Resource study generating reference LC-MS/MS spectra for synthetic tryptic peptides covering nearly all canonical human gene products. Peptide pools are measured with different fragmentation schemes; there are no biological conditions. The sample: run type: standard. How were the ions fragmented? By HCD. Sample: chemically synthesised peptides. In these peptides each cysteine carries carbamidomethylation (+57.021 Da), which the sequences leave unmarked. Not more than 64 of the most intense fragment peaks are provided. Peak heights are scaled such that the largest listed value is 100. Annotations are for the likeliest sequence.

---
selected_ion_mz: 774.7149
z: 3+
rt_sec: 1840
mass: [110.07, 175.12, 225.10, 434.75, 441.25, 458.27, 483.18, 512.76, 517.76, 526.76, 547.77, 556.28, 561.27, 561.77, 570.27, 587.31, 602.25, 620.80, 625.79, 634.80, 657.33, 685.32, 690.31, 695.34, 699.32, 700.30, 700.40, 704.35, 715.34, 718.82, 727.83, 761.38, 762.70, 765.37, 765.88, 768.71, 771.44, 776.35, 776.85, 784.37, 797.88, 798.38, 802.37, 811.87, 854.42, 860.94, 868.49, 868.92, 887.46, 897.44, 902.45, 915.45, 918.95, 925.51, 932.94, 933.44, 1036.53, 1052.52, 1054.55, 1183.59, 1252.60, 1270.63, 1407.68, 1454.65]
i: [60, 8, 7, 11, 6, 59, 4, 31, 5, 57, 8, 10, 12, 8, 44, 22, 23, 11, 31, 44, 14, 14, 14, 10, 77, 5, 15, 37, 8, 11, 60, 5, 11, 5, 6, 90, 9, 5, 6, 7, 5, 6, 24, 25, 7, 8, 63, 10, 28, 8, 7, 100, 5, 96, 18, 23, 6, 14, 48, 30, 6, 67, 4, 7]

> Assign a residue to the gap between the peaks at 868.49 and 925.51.
The gap is 57.02, which matches glycine (G), residue mass 57.02.

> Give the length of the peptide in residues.
21 residues long.

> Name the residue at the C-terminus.
It is arginine (R).

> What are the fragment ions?
175.12 (y1); 458.27 (y4); 587.31 (y5); 700.40 (y6); 771.44 (y7); 868.49 (y8); 434.75 (y8^2); 925.51 (y9); 1054.55 (y10); 1183.59 (y11); 1270.63 (y12); 1407.68 (y13); 704.35 (y13^2); 860.94 (y16^2); 602.25 (b5); 715.34 (b6); 802.37 (b7); 915.45 (b8); 1052.52 (b9); 526.76 (b9^2); 570.27 (b10^2); 634.80 (b11^2); 699.32 (b12^2); 1454.65 (b13); 727.83 (b13^2); 776.35 (b14^2); 811.87 (b15^2); 932.94 (b17^2); 441.25 (y4-17); 1036.53 (y10-18); 1252.60 (y12-18); 695.34 (y13-18^2); 897.44 (b8-18); 517.76 (b9-18^2); 561.27 (b10-18^2); 561.77 (b10-17^2); 625.79 (b11-18^2); 690.31 (b12-18^2); 718.82 (b13-18^2); 887.46 (a8); 768.71 (precursor-18^3); 225.10 (int HS); 483.18 (int HSEE); 110.07 (H immonium); 776.85 (b14^2 isotope); 933.44 (b17^2 isotope)

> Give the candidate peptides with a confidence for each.
SQRDDLSLHSEEGPALEPVSR
Reliability: high, 99%

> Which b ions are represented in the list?
b5, b6, b7, b8, b9, b10, b11, b12, b13, b14, b15 and b17.